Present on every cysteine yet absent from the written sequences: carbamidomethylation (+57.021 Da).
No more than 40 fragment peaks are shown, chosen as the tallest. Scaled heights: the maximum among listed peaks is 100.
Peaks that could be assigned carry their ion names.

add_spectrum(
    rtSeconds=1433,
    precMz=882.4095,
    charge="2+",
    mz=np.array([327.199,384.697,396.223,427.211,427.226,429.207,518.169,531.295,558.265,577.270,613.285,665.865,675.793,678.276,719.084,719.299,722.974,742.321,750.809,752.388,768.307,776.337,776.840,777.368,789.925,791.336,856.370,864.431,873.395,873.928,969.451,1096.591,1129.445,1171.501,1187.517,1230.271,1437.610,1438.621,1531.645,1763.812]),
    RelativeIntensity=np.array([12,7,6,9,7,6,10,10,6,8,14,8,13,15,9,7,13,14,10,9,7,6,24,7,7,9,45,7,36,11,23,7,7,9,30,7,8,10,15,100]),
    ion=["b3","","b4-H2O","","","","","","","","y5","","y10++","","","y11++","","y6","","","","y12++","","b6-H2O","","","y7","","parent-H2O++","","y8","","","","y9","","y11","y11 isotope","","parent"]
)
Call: VLNSYW[Dioxidation]INEDSTYK - high
Modifications: dioxidation on W6
Theoretical neutral mass: 1762.8050 Da
Precursor error: -0.3 ppm
Intensity explained: 58%
Bonds covered: 8 of 13
Measured neutral mass: 1762.804 Da
Order taken from the database: V1-L2, D10-K14

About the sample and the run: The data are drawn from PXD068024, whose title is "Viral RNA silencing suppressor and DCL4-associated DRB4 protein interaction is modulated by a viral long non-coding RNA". The biological source of the sample is Nicotiana benthamiana. The peptides come from proteins digested with trypsin.